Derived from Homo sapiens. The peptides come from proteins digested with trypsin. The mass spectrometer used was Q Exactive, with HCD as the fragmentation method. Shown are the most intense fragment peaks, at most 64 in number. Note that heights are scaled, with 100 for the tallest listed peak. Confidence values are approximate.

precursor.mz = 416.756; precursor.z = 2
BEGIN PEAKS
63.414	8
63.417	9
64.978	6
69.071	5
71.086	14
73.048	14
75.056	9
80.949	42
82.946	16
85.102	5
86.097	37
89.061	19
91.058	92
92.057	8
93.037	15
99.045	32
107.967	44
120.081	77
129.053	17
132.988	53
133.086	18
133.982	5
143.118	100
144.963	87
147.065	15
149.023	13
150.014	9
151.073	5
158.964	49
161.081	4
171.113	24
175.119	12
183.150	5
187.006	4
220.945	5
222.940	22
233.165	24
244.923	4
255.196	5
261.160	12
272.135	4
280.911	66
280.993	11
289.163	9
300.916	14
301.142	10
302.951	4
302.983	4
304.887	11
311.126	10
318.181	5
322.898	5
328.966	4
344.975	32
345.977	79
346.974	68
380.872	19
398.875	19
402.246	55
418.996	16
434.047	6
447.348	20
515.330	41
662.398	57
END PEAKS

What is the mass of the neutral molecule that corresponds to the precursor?
Multiplying (m/z − 1.00728) by 2 gives a neutral mass of 831.497 Da.

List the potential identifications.
GIFLLNR, probable, 95%

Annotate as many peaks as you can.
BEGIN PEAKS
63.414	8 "?"
63.417	9 "?"
64.978	6 "?"
69.071	5 "?"
71.086	14 "?"
73.048	14 "?"
75.056	9 "?"
80.949	42 "?"
82.946	16 "?"
85.102	5 "?"
86.097	37 "immonium L/I"
89.061	19 "?"
91.058	92 "?"
92.057	8 "?"
93.037	15 "?"
99.045	32 "?"
107.967	44 "?"
120.081	77 "immonium F"
129.053	17 "?"
132.988	53 "?"
133.086	18 "?"
133.982	5 "?"
143.118	100 "a2"
144.963	87 "?"
147.065	15 "?"
149.023	13 "?"
150.014	9 "?"
151.073	5 "?"
158.964	49 "?"
161.081	4 "?"
171.113	24 "b2"
175.119	12 "y1"
183.150	5 "?"
187.006	4 "?"
220.945	5 "?"
222.940	22 "?"
233.165	24 "?"
244.923	4 "?"
255.196	5 "?"
261.160	12 "?"
272.135	4 "y2-NH3"
280.911	66 "?"
280.993	11 "?"
289.163	9 "y2"
300.916	14 "?"
301.142	10 "?"
302.951	4 "?"
302.983	4 "?"
304.887	11 "?"
311.126	10 "?"
318.181	5 "b3"
322.898	5 "?"
328.966	4 "?"
344.975	32 "?"
345.977	79 "?"
346.974	68 "?"
380.872	19 "?"
398.875	19 "?"
402.246	55 "y3"
418.996	16 "?"
434.047	6 "?"
447.348	20 "?"
515.330	41 "y4"
662.398	57 "y5"
END PEAKS